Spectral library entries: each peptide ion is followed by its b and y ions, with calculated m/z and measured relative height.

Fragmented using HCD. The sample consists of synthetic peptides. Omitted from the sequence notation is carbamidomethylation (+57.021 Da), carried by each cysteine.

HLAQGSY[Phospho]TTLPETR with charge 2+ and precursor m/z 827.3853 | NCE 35
175.119 → 13 y1
251.150 → 100 b2
276.167 → 32 y2
322.187 → 10 b3
450.246 → 4 b4
502.262 → 51 y4
615.346 → 9 y5
716.394 → 3 y6
817.441 → 9 y7
1060.471 → 3 y8
1147.503 → 4 y9
1204.525 → 37 y10
1403.620 → 44 y12
1516.704 → 5 y13

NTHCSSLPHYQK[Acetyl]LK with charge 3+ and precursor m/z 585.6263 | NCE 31
147.113 → 34 y1
216.098 → 18 b2
260.197 → 7 y2
353.157 → 23 b3
429.745 → 34 y6(2+)
430.302 → 20 y3
478.272 → 100 y7(2+)
513.187 → 5 b4
517.727 → 16 b9(2+)
558.361 → 25 y4
621.846 → 28 y10(2+)
663.288 → 15 b11(2+)
687.252 → 20 b6
701.861 → 75 y11(2+)
721.424 → 97 y5
748.341 → 21 b12(2+)
770.390 → 43 y12(2+)
800.336 → 25 b7
804.883 → 5 b13(2+)
858.483 → 38 y6
955.536 → 93 y7
1242.684 → 7 y10

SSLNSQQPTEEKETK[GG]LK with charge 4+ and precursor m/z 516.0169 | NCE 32
147.113 → 7 y1
175.071 → 10 b2
260.197 → 6 y2
288.155 → 3 b3
402.198 → 9 b4
430.764 → 2 y6(2+)
439.573 → 13 y10(3+)
489.230 → 10 b5
495.285 → 4 y7(2+)
502.335 → 4 y3
559.806 → 6 y8(2+)
603.382 → 10 y4
610.330 → 24 y9(2+)
617.289 → 5 b6
658.856 → 100 y10(2+)
722.886 → 1 y11(2+)
732.425 → 10 y5
830.431 → 2 y13(2+)
860.520 → 7 y6
887.453 → 1 y14(2+)
989.563 → 6 y7
1118.605 → 4 y8
1219.653 → 3 y9
1316.706 → 2 y10

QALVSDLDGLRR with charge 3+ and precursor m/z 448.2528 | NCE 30
175.119 → 15 y1
200.103 → 7 b2
251.166 → 67 y4(2+)
308.680 → 32 y5(2+)
313.187 → 5 b3
365.222 → 89 y6(2+)
422.735 → 10 y7(2+)
466.251 → 100 y8(2+)
501.326 → 11 y4
515.786 → 59 y9(2+)
572.328 → 40 y10(2+)
584.820 → 1 b11(2+)
607.846 → 12 y11(2+)
616.353 → 6 y5
729.437 → 1 y6

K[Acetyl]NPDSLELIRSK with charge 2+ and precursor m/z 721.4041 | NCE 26
147.113 → 2 y1
234.145 → 1 y2
285.156 → 48 b2
390.246 → 8 y3
497.235 → 5 b4
503.330 → 5 y4
579.330 → 49 y10(2+)
616.414 → 7 y5
636.351 → 11 y11(2+)
745.457 → 8 y6
826.394 → 1 b7
858.541 → 4 y7
945.573 → 14 y8
1060.600 → 4 y9
1157.652 → 100 y10
1271.695 → 4 y11

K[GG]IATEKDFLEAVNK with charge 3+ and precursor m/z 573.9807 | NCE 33
147.113 → 69 y1
261.156 → 82 y2
356.229 → 32 b2
360.224 → 15 y3
427.266 → 12 b3
431.261 → 35 y4
450.743 → 13 b7(2+)
532.293 → 17 y9(2+)
560.304 → 58 y5
596.814 → 10 y10(2+)
645.340 → 8 b10(2+)
647.338 → 27 y11(2+)
657.357 → 11 b5
673.388 → 46 y6
680.859 → 8 b11(2+)
682.856 → 100 y12(2+)
739.398 → 28 y13(2+)
820.456 → 27 y7
935.483 → 40 y8
1047.547 → 14 b8
1063.578 → 11 y9

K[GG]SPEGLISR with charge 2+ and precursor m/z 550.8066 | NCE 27
175.119 → 1 y1
262.151 → 4 y2
330.177 → 26 b2
375.235 → 4 y3
386.222 → 8 y7(2+)
545.341 → 8 y5
556.273 → 2 b4
674.383 → 2 y6
726.378 → 2 b6
771.436 → 100 y7
839.462 → 1 b7
858.468 → 13 y8

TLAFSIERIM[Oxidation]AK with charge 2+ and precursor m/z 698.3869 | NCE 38
147.113 → 8 y1
215.139 → 100 b2
218.150 → 9 y2
286.176 → 37 b3
365.185 → 4 y3
382.210 → 1 y6(2+)
433.245 → 1 b4
478.269 → 2 y4
482.268 → 4 y8(2+)
520.277 → 1 b5
555.802 → 6 y9(2+)
591.321 → 7 y10(2+)
634.370 → 5 y5
647.863 → 2 y11(2+)
763.413 → 8 y6
876.497 → 9 y7
918.504 → 11 b8
963.529 → 25 y8
1031.588 → 1 b9
1110.598 → 13 y9
1181.635 → 16 y10

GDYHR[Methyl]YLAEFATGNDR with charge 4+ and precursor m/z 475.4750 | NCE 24
173.056 → 1 b2
175.119 → 6 y1
231.109 → 3 y4(2+)
281.633 → 20 y5(2+)
290.146 → 3 y2
317.151 → 1 y6(2+)
322.151 → 2 b5(2+)
403.683 → 4 b6(2+)
404.189 → 15 y3
460.225 → 10 b7(2+)
461.210 → 59 y4
473.178 → 2 b4
480.230 → 5 b12(3+)
495.743 → 15 b8(2+)
560.265 → 100 b9(2+)
562.258 → 60 y5
633.295 → 5 y6
633.799 → 76 b10(2+)
643.295 → 2 b5
669.317 → 32 b11(2+)
919.442 → 2 b7
990.479 → 1 b8
1119.522 → 7 b9

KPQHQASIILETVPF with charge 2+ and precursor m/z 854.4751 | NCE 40
166.086 → 6 y1
226.155 → 5 b2
263.139 → 100 y2
354.214 → 3 b3
362.207 → 4 y3
389.204 → 33 b7(2+)
445.746 → 27 b8(2+)
491.272 → 7 b4
502.288 → 19 b9(2+)
558.830 → 6 b10(2+)
619.331 → 5 b5
690.368 → 7 b6
777.400 → 18 b7
890.484 → 39 b8
1003.568 → 23 b9
1116.652 → 5 b10
1245.695 → 2 b11

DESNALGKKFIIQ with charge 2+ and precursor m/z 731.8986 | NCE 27
147.076 → 19 y1
245.077 → 9 b2
260.160 → 24 y2
332.109 → 4 b3
446.152 → 3 b4
509.326 → 1 y9(2+)
517.189 → 17 b5
520.313 → 1 y4
545.780 → 1 b10(2+)
566.348 → 4 y10(2+)
602.322 → 9 b11(2+)
609.864 → 16 y11(2+)
630.273 → 4 b6
648.408 → 4 y5
658.864 → 21 b12(2+)
674.385 → 100 y12(2+)
776.503 → 3 y6
833.524 → 15 y7
943.484 → 3 b9
946.608 → 8 y8
1017.646 → 3 y9
1090.553 → 3 b10
1131.688 → 1 y10
1203.637 → 8 b11
1316.721 → 4 b12

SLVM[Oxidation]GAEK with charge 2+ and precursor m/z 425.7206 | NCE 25
147.113 → 4 y1
201.123 → 37 b2
276.155 → 2 y2
300.192 → 5 b3
325.663 → 20 y6(2+)
382.205 → 9 y7(2+)
404.214 → 13 y4
447.227 → 1 b4
551.249 → 33 y5
650.318 → 100 y6
763.402 → 2 y7